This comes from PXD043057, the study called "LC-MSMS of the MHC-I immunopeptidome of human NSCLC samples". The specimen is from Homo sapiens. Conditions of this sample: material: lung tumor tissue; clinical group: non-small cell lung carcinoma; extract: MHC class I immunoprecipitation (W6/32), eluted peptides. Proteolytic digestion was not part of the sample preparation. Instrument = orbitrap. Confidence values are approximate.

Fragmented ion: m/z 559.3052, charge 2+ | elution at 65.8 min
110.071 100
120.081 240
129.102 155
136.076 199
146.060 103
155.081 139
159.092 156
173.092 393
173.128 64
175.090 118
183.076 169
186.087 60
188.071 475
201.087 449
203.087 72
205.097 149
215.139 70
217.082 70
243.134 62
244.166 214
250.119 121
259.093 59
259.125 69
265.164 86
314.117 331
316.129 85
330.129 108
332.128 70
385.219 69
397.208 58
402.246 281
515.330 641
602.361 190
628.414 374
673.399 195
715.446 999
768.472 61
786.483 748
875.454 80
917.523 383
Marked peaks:
402.25: y3+ +NRL
515.33: y4+ +I
628.41: y5+ +I
715.45: y6+ +S
786.48: y7+ +A
917.52: y8+ +M
201.09: b2+ +EA
332.13: b3+ +M
385.22: y3-NH3+
768.47: y7-H2O+
183.08: b2-H2O+
314.12: b3-H2O+
173.09: a2+
175.09: AM-CO internal
203.09: AM internal
Candidate sequences:
  EAMASIINRL | 0.99
PTMs: none; Calculated monoisotopic mass: 1116.5961 Da; Error: -0.3 ppm; Explained intensity: 61%; Backbone bonds with an ion: 6 of 9; From protein: Dedicator of cytokinesis protein 7 (DOCK7, Q96N67); Observed mass: 1116.596 Da; Order not fixed by the main ion series: E1-A2, N8-L10